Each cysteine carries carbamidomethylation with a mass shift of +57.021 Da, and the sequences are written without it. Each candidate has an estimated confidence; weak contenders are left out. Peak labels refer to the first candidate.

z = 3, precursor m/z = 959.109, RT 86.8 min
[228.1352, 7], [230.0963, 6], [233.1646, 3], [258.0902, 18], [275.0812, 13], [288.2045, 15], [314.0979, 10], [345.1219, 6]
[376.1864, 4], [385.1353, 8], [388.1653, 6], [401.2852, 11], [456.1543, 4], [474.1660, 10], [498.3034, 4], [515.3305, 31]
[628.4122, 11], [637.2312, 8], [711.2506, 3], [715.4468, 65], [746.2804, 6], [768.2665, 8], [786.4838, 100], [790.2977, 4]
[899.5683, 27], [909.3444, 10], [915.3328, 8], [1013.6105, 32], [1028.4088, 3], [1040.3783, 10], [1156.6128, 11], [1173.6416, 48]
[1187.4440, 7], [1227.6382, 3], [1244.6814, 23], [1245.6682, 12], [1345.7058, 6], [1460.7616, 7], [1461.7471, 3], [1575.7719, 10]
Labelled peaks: 288.2045 y2; 401.2852 y3; 515.3305 y4; 628.4122 y5; 715.4468 y6; 786.4838 y7; 899.5683 y8; 1013.6105 y9; 1173.6416 y10; 1244.6814 y11; 1345.7058 y12; 1460.7616 y13; 1575.7719 y14; 746.2804 b7; 909.3444 b8; 1040.3783 b9; 1187.4440 b10; 498.3034 y4-NH3; 1156.6128 y10-NH3; 1227.6382 y11-NH3; 228.1352 internal NL; 230.0963 internal PC-CO; 258.0902 internal PC; 275.0812 internal CN; 345.1219 internal PCS; 376.1864 internal FLD; 388.1653 internal CNL; 474.1660 internal PCSE; 637.2312 internal PCSEY; 768.2665 internal PCSEYM
Sequence: ASNPCSEYMFLDDTACNLASLNLLR, probability 0.99
Molecular formula: C121H191N33O42S3
Theoretical neutral mass: 2874.2987 Da
Observed mass: 2874.305 Da
Residues whose order the peaks leave open: A1-E7, L24-R25

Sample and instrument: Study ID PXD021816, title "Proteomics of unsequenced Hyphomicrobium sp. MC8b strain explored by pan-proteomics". Species sampled: Hyphomicrobium sp. MC8b. The sample: strain: MC8b; material: cells; medium: mineral minimal medium; time: exponential phase; genome: PRJEB40967. The proteins had been digested by trypsin. Tandem mass spectra were obtained on Q Exactive HF.